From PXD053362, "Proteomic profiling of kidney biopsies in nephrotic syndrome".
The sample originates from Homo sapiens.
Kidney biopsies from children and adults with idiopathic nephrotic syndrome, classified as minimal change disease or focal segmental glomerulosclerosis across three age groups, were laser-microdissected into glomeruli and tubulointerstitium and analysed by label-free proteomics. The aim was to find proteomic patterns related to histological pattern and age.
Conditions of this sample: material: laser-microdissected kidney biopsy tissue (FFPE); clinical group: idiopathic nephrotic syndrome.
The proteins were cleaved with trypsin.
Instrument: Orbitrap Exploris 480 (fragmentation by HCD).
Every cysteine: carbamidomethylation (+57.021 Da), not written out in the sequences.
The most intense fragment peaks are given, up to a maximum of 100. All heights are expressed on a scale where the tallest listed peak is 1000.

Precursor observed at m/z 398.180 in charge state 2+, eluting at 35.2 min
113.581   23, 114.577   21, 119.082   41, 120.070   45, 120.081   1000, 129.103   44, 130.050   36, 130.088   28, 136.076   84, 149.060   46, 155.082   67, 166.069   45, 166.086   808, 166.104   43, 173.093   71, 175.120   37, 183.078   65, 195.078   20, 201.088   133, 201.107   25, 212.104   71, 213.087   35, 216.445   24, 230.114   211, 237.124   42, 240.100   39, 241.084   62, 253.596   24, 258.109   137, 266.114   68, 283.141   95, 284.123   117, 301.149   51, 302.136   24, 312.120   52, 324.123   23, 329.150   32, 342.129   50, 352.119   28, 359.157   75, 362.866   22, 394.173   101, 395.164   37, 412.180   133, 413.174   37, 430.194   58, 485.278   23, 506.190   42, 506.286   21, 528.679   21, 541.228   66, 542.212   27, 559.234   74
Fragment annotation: 166.086 = y(1) +F | 237.124 = y(2) +A | 201.088 = b(2) +EA | 302.136 = b(3) +T | 430.194 = b(4) +Q | 559.234 = b(5) +E | 183.078 = b(2)-H2O | 284.123 = b(3)-H2O | 412.180 = b(4)-H2O | 541.228 = b(5)-H2O | 542.212 = b(5)-NH3 | 173.093 = a(2) | 212.104 = int. TQ-H2O | 230.114 = int. TQ | 240.100 = int. QE-H2O | 258.109 = int. QE | 283.141 = int. ATQ-H2O | 301.149 = int. ATQ | 359.157 = int. TQE | 120.081 = Imm-F
Candidates: {"EATQEAF": "95%"}
Mods: none
Monoisotopic mass: 794.3446 Da
Share of listed intensity explained: 72%
Bonds covered: 5 of 6
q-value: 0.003
Source protein: Fructose-bisphosphate aldolase B (ALDOB, P05062)
Observed mass: 794.345 Da
Peptide ends: one end was not made by the enzyme